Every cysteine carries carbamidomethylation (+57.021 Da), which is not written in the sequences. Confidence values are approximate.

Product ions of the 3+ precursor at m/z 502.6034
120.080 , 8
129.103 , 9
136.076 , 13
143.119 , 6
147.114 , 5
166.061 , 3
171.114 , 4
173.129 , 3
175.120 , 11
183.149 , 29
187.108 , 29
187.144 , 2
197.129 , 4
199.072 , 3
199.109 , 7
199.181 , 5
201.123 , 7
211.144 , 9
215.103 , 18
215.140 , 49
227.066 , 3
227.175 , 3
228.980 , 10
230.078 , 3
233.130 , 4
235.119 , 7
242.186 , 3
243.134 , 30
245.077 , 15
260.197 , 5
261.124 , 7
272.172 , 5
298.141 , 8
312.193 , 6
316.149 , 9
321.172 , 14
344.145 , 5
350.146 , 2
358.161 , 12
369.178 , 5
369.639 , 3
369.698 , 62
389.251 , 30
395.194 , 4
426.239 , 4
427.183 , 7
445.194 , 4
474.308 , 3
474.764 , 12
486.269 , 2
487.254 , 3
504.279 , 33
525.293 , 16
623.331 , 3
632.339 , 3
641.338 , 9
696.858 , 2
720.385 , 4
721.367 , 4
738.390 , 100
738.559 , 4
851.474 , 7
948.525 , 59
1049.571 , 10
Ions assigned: 175.120 is y1 +R | 389.251 is y3 +TI | 504.279 is y4 +D | 641.338 is y5 +H | 321.172 is y5^2+ | 738.390 is y6 +P | 369.698 is y6^2+ | 851.474 is y7 +I | 426.239 is y7^2+ | 948.525 is y8 +P | 474.764 is y8^2+ | 1049.571 is y9 +T | 525.293 is y9^2+ | 632.339 is y11^2+ +DV | 696.858 is y12^2+ +E | 243.134 is b2 +IE | 358.161 is b3 +D | 486.269 is y4-18 | 487.254 is y4-17 | 623.331 is y5-18 | 720.385 is y6-18 | 721.367 is y6-17 | 215.140 is a2 | 171.114 is internal TP-28 | 173.129 is internal VT-28 | 183.149 is internal PI-28 | 187.108 is internal DV-28 | 199.109 is internal TP | 201.123 is internal VT | 211.144 is internal PI | 215.103 is internal DV | 227.066 is internal ED-18 | 235.119 is internal PH | 245.077 is internal ED | 298.141 is internal DVT-18 | 312.193 is internal TPI | 316.149 is internal DVT | 344.145 is internal EDV | 350.146 is internal PHD | 445.194 is internal EDVT
Proposed peptide: IEDVTPIPHDTIR
Estimated confidence: high
Modifications: none
Elemental formula: C66H108N18O22
Theoretical neutral mass: 1504.7886 Da
Precursor error: -0.1 ppm
Explained intensity: 84%
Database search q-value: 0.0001
Observed mass: 1504.788 Da
Residues the ladder does not order: T11-I12

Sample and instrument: Protein digestion was performed with trypsin. Which instrument and fragmentation? Orbitrap Exploris 480 and HCD.